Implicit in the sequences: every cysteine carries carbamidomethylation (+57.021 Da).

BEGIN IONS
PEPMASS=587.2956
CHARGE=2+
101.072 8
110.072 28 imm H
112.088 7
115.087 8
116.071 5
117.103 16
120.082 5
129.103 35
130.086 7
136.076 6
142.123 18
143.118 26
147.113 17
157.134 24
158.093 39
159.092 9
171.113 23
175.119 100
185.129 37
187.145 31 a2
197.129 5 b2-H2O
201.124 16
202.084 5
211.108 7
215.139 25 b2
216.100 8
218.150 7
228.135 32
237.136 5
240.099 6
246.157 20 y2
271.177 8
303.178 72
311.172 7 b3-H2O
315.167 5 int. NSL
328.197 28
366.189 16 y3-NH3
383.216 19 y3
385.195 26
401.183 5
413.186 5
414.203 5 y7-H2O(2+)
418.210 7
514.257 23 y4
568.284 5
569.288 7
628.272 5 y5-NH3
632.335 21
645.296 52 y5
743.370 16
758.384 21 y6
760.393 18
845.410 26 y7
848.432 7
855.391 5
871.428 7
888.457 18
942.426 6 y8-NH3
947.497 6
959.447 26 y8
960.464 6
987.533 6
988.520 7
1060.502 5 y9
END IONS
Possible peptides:
#1 LTNSLMMHGR(+14.02) [moderate, 65%]
#2 something unlisted [very weak, 35%]

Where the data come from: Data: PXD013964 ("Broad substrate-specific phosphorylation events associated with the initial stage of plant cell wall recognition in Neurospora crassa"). Organism: Neurospora crassa. Sample details: strain: FGSC 2489; genotype: wild type; medium: Vogel's salts, pre-grown on 2% sucrose; treatment: cellobiose; dose: 0.5%; time: 2 minute. Digest: trypsin. Recorded on Q Exactive.